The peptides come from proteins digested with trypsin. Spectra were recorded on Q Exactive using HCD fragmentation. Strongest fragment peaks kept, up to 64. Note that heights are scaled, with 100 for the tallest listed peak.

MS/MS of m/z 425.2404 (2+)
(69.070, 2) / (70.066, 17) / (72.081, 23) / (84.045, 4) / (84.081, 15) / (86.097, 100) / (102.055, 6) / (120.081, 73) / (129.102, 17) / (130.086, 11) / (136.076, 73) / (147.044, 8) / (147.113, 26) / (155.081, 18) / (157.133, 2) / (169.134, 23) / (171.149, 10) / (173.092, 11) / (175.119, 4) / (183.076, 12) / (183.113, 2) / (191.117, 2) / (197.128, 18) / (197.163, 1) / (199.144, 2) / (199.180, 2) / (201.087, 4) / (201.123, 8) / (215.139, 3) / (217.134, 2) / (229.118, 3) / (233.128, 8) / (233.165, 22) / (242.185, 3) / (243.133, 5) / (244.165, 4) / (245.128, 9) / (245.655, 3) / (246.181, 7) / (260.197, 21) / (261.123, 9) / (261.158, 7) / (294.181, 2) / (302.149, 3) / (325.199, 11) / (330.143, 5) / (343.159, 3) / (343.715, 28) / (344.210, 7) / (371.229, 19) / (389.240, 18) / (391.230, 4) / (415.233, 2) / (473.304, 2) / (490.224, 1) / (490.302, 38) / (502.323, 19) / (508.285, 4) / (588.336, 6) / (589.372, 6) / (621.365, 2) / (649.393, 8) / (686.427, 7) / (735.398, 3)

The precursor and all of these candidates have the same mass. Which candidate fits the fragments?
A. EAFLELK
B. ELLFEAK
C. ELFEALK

The answer is EAFLELK, option A. Count the b and y ions that match: 7 for A, 2 for B and 3 for C.

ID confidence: 0.98
Peak annotations:
* 147.113 = y1+
* 260.197 = y2+
* 389.240 = y3+
* 502.323 = y4+
* 649.393 = y5+
* 325.199 = y5++
* 201.087 = b2+
* 129.102 = y1-H2O+
* 130.086 = y1-NH3+
* 242.185 = y2-H2O+
* 371.229 = y3-H2O+
* 183.076 = b2-H2O+
* 330.143 = b3-H2O+
* 102.055 = a1+
* 173.092 = a2+
* 215.139 = int LE-CO
* 233.165 = int FL-CO
* 243.133 = int LE
* 261.158 = int FL
* 84.045 = imm E-H2O
* 84.081 = imm K-NH3
* 86.097 = imm L/I
* 120.081 = imm F